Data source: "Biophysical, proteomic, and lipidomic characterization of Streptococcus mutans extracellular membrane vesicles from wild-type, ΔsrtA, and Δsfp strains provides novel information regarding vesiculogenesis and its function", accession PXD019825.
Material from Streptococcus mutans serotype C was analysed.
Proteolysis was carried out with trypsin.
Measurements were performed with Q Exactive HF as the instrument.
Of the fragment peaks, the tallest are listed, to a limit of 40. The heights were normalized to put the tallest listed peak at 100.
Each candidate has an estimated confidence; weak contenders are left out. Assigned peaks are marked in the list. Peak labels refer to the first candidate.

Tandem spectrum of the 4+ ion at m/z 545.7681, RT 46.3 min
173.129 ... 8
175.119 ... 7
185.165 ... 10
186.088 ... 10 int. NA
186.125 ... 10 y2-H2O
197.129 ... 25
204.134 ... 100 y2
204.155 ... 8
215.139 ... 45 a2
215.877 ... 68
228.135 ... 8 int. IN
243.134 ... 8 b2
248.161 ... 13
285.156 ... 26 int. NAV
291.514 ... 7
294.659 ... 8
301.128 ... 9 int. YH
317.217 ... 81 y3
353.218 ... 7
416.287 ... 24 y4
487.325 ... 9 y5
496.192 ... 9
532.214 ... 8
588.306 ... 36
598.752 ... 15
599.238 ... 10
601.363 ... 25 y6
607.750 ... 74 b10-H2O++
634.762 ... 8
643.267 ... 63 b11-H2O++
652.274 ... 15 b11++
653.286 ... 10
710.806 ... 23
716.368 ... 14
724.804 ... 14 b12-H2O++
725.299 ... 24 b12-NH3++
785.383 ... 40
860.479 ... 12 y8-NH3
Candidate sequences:
1. EINDYHHAHDAYLNAVIGK [high, 90%]
Theoretical neutral mass: 2179.0447 Da
Precursor error: -0.6 ppm
Matched intensity: 63%
Backbone bonds with an ion: 7 of 18
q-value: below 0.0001
Species: Streptococcus mutans